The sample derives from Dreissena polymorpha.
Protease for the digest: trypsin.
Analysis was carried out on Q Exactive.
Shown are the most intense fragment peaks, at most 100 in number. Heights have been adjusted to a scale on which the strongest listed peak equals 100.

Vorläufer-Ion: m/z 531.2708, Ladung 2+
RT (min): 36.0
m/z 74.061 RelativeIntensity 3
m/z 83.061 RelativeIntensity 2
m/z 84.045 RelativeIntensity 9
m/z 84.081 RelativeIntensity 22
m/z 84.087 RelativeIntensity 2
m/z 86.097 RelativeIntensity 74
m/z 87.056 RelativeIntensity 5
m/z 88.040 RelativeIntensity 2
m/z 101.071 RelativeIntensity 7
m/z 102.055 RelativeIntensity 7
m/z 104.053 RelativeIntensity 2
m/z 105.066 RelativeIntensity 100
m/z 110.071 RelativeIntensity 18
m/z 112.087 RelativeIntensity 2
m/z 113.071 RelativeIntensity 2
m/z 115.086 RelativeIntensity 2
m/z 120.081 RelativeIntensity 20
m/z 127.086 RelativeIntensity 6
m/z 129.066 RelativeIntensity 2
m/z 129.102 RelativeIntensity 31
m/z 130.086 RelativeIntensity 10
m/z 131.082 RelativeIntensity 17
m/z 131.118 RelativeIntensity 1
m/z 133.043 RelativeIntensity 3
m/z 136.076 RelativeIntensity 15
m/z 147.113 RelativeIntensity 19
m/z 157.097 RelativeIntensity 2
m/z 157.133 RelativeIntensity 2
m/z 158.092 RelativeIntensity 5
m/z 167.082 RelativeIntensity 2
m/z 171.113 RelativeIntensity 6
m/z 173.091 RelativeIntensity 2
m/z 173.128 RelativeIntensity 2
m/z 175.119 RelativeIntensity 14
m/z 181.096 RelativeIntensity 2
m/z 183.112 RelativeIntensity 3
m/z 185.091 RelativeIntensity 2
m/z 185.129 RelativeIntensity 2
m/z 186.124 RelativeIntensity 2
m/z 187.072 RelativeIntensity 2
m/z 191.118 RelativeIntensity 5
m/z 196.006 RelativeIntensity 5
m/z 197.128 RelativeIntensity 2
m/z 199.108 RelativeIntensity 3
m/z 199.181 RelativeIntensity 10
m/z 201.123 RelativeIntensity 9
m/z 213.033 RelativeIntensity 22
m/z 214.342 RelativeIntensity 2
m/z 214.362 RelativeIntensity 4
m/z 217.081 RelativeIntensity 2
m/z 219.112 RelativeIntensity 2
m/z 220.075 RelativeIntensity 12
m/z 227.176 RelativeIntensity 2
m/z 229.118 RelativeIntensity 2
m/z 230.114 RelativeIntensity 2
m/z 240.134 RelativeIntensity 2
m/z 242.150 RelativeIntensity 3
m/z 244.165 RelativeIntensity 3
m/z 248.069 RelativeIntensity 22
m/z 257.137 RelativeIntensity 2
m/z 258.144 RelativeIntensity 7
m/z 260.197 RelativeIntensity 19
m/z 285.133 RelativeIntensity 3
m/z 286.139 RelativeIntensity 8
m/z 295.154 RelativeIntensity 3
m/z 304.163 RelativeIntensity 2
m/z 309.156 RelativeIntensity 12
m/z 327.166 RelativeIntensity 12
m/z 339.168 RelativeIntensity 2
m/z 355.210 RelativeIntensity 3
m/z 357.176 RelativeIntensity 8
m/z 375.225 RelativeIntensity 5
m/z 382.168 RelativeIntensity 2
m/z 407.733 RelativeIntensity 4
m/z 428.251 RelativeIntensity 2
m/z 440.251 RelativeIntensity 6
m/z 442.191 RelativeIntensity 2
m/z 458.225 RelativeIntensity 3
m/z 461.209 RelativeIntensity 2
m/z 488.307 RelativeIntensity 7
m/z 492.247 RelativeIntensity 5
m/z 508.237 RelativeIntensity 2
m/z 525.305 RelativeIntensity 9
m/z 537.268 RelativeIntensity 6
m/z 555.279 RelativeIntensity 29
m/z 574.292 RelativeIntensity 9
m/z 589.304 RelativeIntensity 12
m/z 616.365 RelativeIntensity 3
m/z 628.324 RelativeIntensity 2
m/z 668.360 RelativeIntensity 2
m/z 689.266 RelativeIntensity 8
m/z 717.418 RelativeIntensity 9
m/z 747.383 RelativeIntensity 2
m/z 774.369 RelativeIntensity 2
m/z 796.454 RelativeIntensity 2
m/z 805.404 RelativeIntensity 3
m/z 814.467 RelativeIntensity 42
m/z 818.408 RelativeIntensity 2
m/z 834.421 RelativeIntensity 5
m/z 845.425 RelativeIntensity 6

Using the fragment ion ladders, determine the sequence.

Neutral mass 1060.527 Da (precursor m/z 531.2708, 2+).

y ladder from the C-terminus, baseline water + proton = 19.018:
y1 147.113: +128.095 = K
y2 260.197: +113.084 = L/I
y3 375.225: +115.028 = D
y4 488.307: +113.082 = L/I
y5 616.365: +128.058 = Q
y6 717.418: +101.053 = T
y7 814.467: +97.049 = P
MH+ exceeds the last y ion by 247.07, corresponding to a gap (could be C(+57.02) + S, in either order)

The steps fix <gap 247.07>PTQLDLK, where a mass stands for residues that they leave open. Each L may be isoleucine.

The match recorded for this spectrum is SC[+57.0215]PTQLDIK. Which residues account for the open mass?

Gap 247.07 -> SC[+57.0215] (247.063)
Whole peptide: calculated 1060.522 Da, measured 1060.527.

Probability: 99%
Matched peaks: 74.061 imm(T); 84.045 imm(Q-NH3); 84.081 imm(K-NH3); 86.097 imm(L/I); 88.040 imm(D); 101.071 imm(Q); 129.102 y1-H2O; 130.086 y1-NH3; 133.043 imm(C(cam)); 147.113 y1; 220.075 a2; 248.069 b2; 260.197 y2; 309.156 PTQ-H2O internal; 327.166 PTQ internal; 357.176 QLD internal; 375.225 y3; 407.733 y7++; 440.251 PTQL internal; 458.225 TQLD internal; 488.307 y4; 555.279 PTQLD internal; 616.365 y5; 668.360 PTQLDI internal; 717.418 y6; 796.454 y7-H2O; 814.467 y7